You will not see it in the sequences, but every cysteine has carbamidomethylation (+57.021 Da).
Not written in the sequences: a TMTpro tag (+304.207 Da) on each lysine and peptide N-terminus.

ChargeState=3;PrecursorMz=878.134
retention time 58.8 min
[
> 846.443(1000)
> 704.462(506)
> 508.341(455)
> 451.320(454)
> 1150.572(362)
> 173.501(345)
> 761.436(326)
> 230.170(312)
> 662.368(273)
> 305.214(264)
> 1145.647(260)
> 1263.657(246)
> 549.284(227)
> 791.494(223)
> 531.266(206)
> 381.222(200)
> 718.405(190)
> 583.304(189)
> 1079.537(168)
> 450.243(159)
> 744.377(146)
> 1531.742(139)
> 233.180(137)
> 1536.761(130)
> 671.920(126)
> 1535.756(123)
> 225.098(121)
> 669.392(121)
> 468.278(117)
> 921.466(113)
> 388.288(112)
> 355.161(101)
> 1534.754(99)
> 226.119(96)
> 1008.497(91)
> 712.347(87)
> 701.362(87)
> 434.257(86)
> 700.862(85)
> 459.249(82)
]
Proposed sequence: EDLVCSAALHSPQESPVGK
Est. probability: 0.99
Molecular formula: C101[13C]14H188N26[15N]4O37S
Share of listed intensity explained: 55%
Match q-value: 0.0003
From protein: Reticulon-4 (Rtn4, Q9JK11)
Protein positions: 319-337
Measured neutral mass: 2631.380 Da
Order taken from the database: P12-E14, P16-V17
Peak annotations: 225.098 is internal HS, 226.119 is internal PQ, 305.214 is whole tag, 355.161 is internal PQE, 434.257 is b1, 451.320 is y1, 508.341 is y2, 549.284 is b2, 662.368 is b3, 700.862 is b10(2+), 701.362 is b10(2+) iso1, 704.462 is y4, 744.377 is b11(2+), 761.436 is b4, 791.494 is y5, 921.466 is b5, 1008.497 is b6, 1079.537 is b7, 1145.647 is y8, 1150.572 is b8, 1263.657 is b9

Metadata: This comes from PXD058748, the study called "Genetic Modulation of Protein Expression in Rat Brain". Biological source: Rattus norvegicus. Sample conditions: material: whole brain. Protease used: trypsin. Fragmentation was carried out by HCD, with Orbitrap Fusion as the instrument.